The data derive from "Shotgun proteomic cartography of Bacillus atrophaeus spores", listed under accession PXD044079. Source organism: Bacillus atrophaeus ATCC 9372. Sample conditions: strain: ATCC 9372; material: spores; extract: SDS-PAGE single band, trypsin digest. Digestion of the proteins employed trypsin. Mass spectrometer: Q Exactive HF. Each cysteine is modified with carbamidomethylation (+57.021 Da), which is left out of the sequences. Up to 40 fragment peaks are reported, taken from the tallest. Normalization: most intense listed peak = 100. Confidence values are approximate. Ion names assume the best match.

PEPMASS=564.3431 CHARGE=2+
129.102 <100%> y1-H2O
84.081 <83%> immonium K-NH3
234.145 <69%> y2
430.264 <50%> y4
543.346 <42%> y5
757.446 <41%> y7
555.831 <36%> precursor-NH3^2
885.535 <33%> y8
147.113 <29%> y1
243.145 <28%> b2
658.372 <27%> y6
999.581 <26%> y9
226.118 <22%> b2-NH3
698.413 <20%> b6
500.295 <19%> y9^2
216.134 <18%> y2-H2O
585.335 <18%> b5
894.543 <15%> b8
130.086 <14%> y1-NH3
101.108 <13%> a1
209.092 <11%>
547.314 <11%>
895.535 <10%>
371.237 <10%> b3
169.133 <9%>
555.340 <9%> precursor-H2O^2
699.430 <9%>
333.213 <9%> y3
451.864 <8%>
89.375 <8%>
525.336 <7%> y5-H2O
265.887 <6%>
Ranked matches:
1. KNKVDLPVSK: 0.99
Modified residues: none | Elemental formula: C50H90N14O15 | Precursor mass error: +0.6 ppm | Intensity explained: 91% | Measured neutral mass: 1126.672 Da | Residues the ladder does not order: none